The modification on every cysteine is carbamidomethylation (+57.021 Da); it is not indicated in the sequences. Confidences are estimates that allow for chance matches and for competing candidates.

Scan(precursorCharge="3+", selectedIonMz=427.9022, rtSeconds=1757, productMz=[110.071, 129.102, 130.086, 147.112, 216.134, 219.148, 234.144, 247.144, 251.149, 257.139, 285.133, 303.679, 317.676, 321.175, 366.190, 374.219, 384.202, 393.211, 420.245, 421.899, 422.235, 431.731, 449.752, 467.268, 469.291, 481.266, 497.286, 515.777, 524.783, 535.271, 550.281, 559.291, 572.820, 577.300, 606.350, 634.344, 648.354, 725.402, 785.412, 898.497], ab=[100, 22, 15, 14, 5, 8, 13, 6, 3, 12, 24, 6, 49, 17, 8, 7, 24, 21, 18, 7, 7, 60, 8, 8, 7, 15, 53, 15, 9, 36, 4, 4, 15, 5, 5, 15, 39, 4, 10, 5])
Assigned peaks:
147.112	y1 +K
234.144	y2 +S
321.175	y3 +S
420.245	y4 +V
535.271	y5 +D
648.354	y6 +L
785.412	y7 +H
393.211	y7(2+)
898.497	y8 +I
449.752	y8(2+)
572.820	y10(2+) +FV
285.133	b2 +HF
384.202	b3 +V
497.286	b4 +I
634.344	b5 +H
317.676	b5(2+)
374.219	b6(2+) +L
431.731	b7(2+) +D
481.266	b8(2+) +V
524.783	b9(2+) +S
129.102	y1-H2O
130.086	y1-NH3
216.134	y2-H2O
366.190	b3-H2O
515.777	b9-H2O(2+)
559.291	b10-H2O(2+)
257.139	a2
469.291	a4
606.350	a5
421.899	precursor-H2O(3+)
219.148	internal-FV-CO
247.144	internal-FV
251.149	internal-IH
110.071	immonium H
422.235	precursor-H2O(3+)+i
Putative IDs:
#1 HFVIHLDVSSK, probability 99%
PTMs: none; Calculated monoisotopic mass: 1280.6877 Da; Precursor error: -2.3 ppm; Share of listed intensity explained: 96%; Bonds covered: 10 of 10; Measured neutral mass: 1280.685 Da; Residues the ladder does not order: none

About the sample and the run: Experimental condition: run type: standard. These are HCD spectra. Source: synthetic peptides.